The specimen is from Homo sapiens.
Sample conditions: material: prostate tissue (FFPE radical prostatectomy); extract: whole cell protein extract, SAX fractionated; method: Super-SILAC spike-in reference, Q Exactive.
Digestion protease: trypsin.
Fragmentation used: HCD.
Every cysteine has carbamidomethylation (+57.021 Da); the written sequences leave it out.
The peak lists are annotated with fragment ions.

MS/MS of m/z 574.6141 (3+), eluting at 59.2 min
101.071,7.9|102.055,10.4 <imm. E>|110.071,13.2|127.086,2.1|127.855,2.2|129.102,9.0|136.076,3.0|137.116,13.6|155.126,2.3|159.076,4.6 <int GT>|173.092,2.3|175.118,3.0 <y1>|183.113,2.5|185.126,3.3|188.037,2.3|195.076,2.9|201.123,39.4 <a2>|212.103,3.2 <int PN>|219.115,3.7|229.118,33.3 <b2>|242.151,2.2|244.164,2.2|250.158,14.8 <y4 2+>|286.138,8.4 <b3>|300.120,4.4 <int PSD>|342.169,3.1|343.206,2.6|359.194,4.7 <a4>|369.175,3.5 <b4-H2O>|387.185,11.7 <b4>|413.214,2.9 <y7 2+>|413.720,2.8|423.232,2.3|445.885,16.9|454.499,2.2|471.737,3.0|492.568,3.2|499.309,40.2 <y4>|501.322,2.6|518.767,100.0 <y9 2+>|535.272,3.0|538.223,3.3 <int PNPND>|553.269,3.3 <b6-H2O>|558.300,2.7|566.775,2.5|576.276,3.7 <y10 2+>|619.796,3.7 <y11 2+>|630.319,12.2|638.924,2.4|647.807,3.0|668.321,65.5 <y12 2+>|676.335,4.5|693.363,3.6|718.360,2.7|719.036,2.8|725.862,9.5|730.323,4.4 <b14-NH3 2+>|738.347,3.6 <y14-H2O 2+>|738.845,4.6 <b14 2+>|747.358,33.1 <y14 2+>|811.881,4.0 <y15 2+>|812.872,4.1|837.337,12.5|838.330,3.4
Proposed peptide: VEGTPSDPNPNDPRAR
Match confidence: confident
Calculated monoisotopic mass: 1720.8129 Da | Mass error: +4.4 ppm | Share of listed intensity explained: 69% | From protein: Mannose-1-phosphate guanylyltransferase regulatory subunit alpha (GMPPA, Q96IJ6) | Residues: 353-368 | Measured neutral mass: 1720.820 Da